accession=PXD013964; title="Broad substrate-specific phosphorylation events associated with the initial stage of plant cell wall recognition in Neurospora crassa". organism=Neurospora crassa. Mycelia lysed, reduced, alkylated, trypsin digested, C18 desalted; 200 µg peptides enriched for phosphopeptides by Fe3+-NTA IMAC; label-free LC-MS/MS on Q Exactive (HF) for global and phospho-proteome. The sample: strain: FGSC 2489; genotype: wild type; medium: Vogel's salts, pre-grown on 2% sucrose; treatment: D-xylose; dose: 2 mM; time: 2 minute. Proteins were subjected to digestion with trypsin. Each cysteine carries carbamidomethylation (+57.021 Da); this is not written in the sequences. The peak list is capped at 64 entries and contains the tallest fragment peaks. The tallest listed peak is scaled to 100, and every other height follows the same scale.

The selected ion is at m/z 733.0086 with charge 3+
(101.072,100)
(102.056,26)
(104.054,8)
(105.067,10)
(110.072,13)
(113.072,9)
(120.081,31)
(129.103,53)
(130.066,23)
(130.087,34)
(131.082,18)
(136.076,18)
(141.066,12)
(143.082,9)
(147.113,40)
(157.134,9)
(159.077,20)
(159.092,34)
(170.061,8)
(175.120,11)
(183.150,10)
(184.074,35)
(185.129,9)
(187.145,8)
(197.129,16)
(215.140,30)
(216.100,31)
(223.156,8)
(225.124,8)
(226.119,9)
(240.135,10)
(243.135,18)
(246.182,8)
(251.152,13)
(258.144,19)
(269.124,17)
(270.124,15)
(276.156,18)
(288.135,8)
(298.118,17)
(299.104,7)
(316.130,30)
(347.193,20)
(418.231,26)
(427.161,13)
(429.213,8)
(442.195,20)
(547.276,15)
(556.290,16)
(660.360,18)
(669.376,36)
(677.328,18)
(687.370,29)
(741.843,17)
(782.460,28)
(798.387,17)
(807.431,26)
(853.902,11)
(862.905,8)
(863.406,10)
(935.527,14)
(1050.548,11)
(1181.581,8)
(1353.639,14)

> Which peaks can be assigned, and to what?
y1 +K at 147.113 | y2 +E at 276.156 | y3 +A at 347.193 | y4 +A at 418.231 | y5 +E at 547.276 | y6 +L at 660.360 | y7 +F at 807.431 | y8 +K at 935.527 | y9 +D at 1050.548 | y10 +M at 1181.581 | y12 +GD at 1353.639 | y12++ at 677.328 | y13++ +E at 741.843 | y14++ +L at 798.387 | y15++ +E at 862.905 | b2 +AS at 159.077 | y1-H2O at 129.103 | y1-NH3 at 130.087 | y2-H2O at 258.144 | y2-NH3++ at 130.066 | y15-H2O++ at 853.902 | b2-H2O at 141.066 | b3-H2O at 269.124 | a2 at 131.082 | internal AA at 143.082 | internal EL-CO at 215.140 | internal SQ at 216.100 | internal EL-H2O at 225.124 | internal EL at 243.135 | internal WE-CO at 288.135 | internal WE-H2O at 298.118 | internal WE at 316.130 | internal WEL at 429.213 | immonium Q at 101.072 | immonium E at 102.056 | immonium M at 104.054 | immonium F at 120.081 | immonium W at 159.092 | y15++ M+1 at 863.406

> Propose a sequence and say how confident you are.
ASQWELEGDMDKFLEAAEK (0.99)